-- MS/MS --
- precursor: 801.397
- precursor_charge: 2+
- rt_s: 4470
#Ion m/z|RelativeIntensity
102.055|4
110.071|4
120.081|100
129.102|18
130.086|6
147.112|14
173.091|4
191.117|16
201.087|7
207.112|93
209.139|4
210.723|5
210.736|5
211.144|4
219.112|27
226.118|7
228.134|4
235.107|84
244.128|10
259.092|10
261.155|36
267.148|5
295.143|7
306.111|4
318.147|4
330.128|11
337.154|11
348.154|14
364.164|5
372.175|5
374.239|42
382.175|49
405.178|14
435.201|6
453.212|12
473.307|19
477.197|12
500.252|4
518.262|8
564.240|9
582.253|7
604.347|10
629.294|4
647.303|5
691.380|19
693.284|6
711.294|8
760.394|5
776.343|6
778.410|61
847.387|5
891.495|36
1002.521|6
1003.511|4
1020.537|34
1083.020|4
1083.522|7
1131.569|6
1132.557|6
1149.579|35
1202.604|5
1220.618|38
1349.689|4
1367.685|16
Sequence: SFFAEEISSMVLNK
Probability correct: 0.99
PTMs: none
Bond coverage: 12 of 13
From protein: Heat shock cognate 71 kDa protein (LOC116288647, A0A6P8HFH9)
Residues the ladder does not order: S1-F2
Peak identities: 147.112 = y1 +K; 261.155 = y2 +N; 374.239 = y3 +L; 473.307 = y4 +V; 604.347 = y5 +M; 691.380 = y6 +S; 778.410 = y7 +S; 891.495 = y8 +I; 1020.537 = y9 +E; 1149.579 = y10 +E; 1220.618 = y11 +A; 1367.685 = y12 +F; 235.107 = b2 +SF; 382.175 = b3 +F; 453.212 = b4 +A; 582.253 = b5 +E; 711.294 = b6 +E; 129.102 = y1-18; 130.086 = y1-17; 244.128 = y2-17; 760.394 = y7-18; 1002.521 = y9-18; 1003.511 = y9-17; 1131.569 = y10-18; 1132.557 = y10-17; 1202.604 = y11-18; 364.164 = b3-18; 435.201 = b4-18; 564.240 = b5-18; 693.284 = b6-18; 207.112 = a2; 173.091 = AE-28 internal; 191.117 = FA-28 internal; 201.087 = AE internal; 219.112 = FA internal; 228.134 = LN internal; 259.092 = EE internal; 267.148 = FF-28 internal; 295.143 = FF internal; 306.111 = SSM internal; 318.147 = SMV internal; 330.128 = AEE internal; 348.154 = FAE internal; 372.175 = EEI internal; 405.178 = SSMV internal; 477.197 = FAEE internal; 102.055 = E immonium; 120.081 = F immonium

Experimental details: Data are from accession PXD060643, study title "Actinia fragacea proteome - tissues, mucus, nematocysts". Taxonomy: Actinia fragacea. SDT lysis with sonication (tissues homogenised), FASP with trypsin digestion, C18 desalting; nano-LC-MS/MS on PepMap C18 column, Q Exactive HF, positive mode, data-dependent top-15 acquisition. Experimental condition: extract: SDT buffer protein extract, trypsin digest. Digestion enzyme: trypsin. Acquisition was done on Q Exactive HF.